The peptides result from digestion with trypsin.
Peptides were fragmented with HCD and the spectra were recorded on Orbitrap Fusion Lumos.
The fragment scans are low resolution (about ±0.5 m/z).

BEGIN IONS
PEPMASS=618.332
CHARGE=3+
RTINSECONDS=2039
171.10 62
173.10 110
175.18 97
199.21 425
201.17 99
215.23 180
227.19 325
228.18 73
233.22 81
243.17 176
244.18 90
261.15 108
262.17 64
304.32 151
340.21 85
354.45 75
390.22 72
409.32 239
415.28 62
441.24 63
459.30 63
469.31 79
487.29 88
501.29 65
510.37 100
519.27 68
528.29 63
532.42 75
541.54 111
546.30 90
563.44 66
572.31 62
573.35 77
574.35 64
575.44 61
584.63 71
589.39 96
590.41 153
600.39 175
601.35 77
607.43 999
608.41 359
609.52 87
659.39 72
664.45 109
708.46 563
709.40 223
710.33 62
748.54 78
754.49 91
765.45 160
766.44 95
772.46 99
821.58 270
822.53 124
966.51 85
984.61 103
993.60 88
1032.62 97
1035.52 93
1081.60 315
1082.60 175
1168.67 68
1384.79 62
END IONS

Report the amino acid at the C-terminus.
Arginine, R.

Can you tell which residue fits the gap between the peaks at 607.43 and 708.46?
The spacing of 101.03 matches threonine (T), whose residue mass is 101.05.

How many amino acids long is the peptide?
The peptide has 16 residues.

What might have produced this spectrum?
- LLIETDSPYLTPTPHR: 99%

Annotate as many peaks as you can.
175.18: y1
199.21: a2
227.19: b2
304.32: y5(2+)
340.21: b3
409.32: y3
469.31: b4
510.37: y4
532.42: y9-H2O(2+)
541.54: y9(2+)
573.35: b10(2+)
589.39: y5-H2O
590.41: y5-NH3
607.43: y5
608.41: y5 13C
708.46: y6
709.40: y6 13C
748.54: y13-H2O(2+)
754.49: b7-H2O
772.46: b7
821.58: y7
822.53: y7 13C
984.61: y8
1032.62: b9
1081.60: y9
1082.60: y9 13C
1168.67: y10
1384.79: y12